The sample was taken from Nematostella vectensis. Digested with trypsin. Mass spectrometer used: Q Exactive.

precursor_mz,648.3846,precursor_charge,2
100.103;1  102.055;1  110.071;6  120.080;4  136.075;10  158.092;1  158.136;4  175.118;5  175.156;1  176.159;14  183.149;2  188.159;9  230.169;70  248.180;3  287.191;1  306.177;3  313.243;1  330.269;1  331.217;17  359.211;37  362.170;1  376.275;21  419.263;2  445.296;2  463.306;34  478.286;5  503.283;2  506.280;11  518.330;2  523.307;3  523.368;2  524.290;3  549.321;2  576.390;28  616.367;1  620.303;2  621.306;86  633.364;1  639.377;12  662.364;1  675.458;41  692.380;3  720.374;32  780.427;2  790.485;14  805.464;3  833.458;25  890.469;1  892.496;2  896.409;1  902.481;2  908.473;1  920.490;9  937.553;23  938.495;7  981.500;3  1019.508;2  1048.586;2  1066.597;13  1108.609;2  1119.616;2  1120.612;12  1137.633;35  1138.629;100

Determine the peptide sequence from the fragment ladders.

With a charge of 2+, the precursor at m/z 648.3846 amounts to 1294.755 Da as a neutral molecule.

Stepping through the y ions from the C-terminus, beginning from water plus a proton (19.018):
y1 376.275: +357.257 = K(+229.16)
y2 463.306: +87.031 = S
y3 576.390: +113.084 = L/I
y4 675.458: +99.068 = V
y5 790.485: +115.027 = D
y6 937.553: +147.068 = F
Final y -> MH+: 358.21 = E with the terminal +229.16

Take a proton (1.007) as the start and read the b series from the N-terminus:
b1 359.211: +358.204 = E with the terminal +229.16
b2 506.280: +147.069 = F
b3 621.306: +115.026 = D
b4 720.374: +99.068 = V
b5 833.458: +113.084 = L/I
b6 920.490: +87.032 = S
Step from the final b ion to the whole peptide (MH+ - H2O): 357.26 = K(+229.16)

Result: (tmt)-EFDVLSK(tmt), 1294.754 Da (calculated). The steps do not tell L from I, so the letters chosen there are not shown by the ladders.

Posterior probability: 99%
Explained peaks: 102.055 -> immonium E; 120.080 -> immonium F; 230.169 -> intact tag; 331.217 -> a1; 359.211 -> b1; 362.170 -> internal-FDV; 376.275 -> y1; 445.296 -> y2-H2O; 463.306 -> y2; 478.286 -> a2; 506.280 -> b2; 576.390 -> y3; 621.306 -> b3; 639.377 -> p-H2O²⁺; 675.458 -> y4; 692.380 -> a4; 720.374 -> b4; 790.485 -> y5; 805.464 -> a5; 833.458 -> b5; 892.496 -> a6; 902.481 -> b6-H2O; 920.490 -> b6; 937.553 -> y6